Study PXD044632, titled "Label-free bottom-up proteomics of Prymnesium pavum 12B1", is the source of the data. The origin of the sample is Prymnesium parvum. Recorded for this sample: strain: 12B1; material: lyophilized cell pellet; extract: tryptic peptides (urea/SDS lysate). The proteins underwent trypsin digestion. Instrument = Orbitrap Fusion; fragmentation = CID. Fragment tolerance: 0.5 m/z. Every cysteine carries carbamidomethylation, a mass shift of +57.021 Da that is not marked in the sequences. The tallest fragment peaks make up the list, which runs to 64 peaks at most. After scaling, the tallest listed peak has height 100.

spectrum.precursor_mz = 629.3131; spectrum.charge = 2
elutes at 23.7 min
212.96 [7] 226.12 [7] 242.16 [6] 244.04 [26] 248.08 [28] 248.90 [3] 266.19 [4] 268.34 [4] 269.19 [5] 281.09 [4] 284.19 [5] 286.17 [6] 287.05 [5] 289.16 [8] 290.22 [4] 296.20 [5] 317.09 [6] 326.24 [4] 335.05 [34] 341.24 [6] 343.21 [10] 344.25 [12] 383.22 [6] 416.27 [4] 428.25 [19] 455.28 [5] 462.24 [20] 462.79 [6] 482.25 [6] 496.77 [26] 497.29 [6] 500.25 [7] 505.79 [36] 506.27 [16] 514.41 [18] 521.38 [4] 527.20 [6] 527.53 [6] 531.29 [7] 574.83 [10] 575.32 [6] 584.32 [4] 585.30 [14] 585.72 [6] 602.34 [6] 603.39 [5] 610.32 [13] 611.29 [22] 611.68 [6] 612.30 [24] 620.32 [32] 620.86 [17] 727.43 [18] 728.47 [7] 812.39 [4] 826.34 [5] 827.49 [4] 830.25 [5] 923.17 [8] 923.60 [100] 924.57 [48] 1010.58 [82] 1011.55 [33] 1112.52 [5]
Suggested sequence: SCSPVVTVSGHK
Reliability: confident, 99%
Precursor error: -5.3 ppm | Intensity explained: 67% | Backbone bonds with an ion: 7 of 11 | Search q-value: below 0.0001
Fragment ions: {"284.19": "y2", "341.24": "y3", "428.25": "y4", "527.20": "y5", "727.43": "y7", "923.60": "y9", "462.24": "y9++", "1010.58": "y10", "505.79": "y10++", "248.08": "b2", "335.05": "b3", "531.29": "b5", "266.19": "y2-H2O", "610.32": "y6-H2O", "611.29": "y6-NH3", "496.77": "y10-H2O++", "317.09": "b3-H2O", "612.30": "b6-H2O", "812.39": "b8-H2O", "602.34": "a6", "620.32": "prec-H2O++", "728.47": "y7 13C", "924.57": "y9 13C", "1011.55": "y10 13C"}